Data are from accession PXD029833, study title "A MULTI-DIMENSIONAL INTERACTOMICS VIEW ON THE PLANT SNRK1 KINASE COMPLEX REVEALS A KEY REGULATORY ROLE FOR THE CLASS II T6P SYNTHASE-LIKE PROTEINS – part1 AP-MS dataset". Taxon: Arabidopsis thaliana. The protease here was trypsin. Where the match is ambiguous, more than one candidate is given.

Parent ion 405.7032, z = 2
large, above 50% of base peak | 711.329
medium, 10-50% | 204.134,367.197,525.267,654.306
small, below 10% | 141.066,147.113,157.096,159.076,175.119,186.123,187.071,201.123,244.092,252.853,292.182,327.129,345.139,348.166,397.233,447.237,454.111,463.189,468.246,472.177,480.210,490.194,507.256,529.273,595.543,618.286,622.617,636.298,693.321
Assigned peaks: y7 = 711.329, y5 = 525.267, y3 = 367.197, y6 = 654.306, y2 = 204.134, y7-H2O = 693.321, b2 = 157.096, y6-H2O = 636.298, y1 = 147.113, int(GE) = 187.071, y5-H2O = 507.256, y2-H2O = 186.123, y4 = 468.246, int(GEGT) = 345.139, int(GEG) = 244.092, int(GT) = 159.076, int(GT-H2O) = 141.066
Leading candidate: VGEGTYGK, 0.99
Modified residues: none
Elemental formula: C35H55N9O13
Monoisotopic mass: 809.3919 Da
Error: -0.1 ppm
Explained intensity: 89%
Backbone bonds with an ion: 7 of 7
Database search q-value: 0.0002
Neutral mass: 809.392 Da
Order taken from the database: none